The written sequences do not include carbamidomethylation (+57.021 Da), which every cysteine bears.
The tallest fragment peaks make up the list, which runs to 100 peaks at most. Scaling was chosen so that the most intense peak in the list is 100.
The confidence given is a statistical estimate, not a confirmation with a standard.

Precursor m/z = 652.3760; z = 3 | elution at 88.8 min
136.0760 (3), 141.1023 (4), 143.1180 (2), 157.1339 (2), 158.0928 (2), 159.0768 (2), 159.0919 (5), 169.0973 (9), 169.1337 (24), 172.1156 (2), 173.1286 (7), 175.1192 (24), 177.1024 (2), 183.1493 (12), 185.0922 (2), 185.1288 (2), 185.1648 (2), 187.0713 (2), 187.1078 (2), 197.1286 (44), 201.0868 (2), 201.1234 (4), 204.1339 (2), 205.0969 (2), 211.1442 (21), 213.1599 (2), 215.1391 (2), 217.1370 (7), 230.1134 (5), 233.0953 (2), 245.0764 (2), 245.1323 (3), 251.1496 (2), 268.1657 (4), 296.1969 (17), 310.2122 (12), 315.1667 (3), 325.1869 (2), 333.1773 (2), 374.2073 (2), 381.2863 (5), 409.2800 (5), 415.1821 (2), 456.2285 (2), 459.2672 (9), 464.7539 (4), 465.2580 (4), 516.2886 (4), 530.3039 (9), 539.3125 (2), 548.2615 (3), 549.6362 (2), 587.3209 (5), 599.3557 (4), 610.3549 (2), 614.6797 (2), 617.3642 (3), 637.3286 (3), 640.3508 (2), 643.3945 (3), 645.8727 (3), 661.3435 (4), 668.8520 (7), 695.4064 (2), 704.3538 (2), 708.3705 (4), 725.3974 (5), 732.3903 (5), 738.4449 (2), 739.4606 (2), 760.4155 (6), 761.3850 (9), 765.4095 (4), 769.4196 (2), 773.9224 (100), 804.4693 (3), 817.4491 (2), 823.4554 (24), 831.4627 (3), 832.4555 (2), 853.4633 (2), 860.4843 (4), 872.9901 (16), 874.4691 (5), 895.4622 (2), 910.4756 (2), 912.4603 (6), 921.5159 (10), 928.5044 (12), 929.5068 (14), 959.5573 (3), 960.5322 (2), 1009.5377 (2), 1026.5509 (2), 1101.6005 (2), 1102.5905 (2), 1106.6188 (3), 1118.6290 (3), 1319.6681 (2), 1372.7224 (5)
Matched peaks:
y1 +R: 175.1192
y5: 599.3557
y10²⁺: 587.3209
y11²⁺ +Y: 668.8520
y12²⁺ +L: 725.3974
y13²⁺ +P: 773.9224
y14²⁺ +V: 823.4554
y15²⁺ +V: 872.9901
y16²⁺ +P: 921.5159
y16³⁺: 614.6797
b2 +IP: 211.1442
b3 +V: 310.2122
b4 +V: 409.2800
y1-NH3: 158.0928
y9-NH3: 1009.5377
y11-NH3: 1319.6681
y13-NH3²⁺: 765.4095
a2: 183.1493
a4: 381.2863
PV-CO internal: 169.1337
VI-CO internal: 185.1648
PV internal: 197.1286
AE internal: 201.0868
VI internal: 213.1599
PVV internal: 296.1969
PLY internal: 374.2073
imm. Y: 136.0760
Ranking: {"IPVVPLYFAAERPVIDR": "high"}
PTMs: none | Error: +1.1 ppm | Explained intensity: 58% | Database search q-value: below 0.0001 | Organism: Myxococcus xanthus | Precursor neutral mass: 1954.106 Da | Order not fixed by the main ion series: F8-R12, P13-D16

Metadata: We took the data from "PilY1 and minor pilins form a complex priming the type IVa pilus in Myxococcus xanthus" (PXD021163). The biological source of the sample is Myxococcus xanthus DK 1622. Experimental condition: strain: DK1622 derivative. Cleaved with trypsin. Measurements were performed with Q Exactive as the instrument.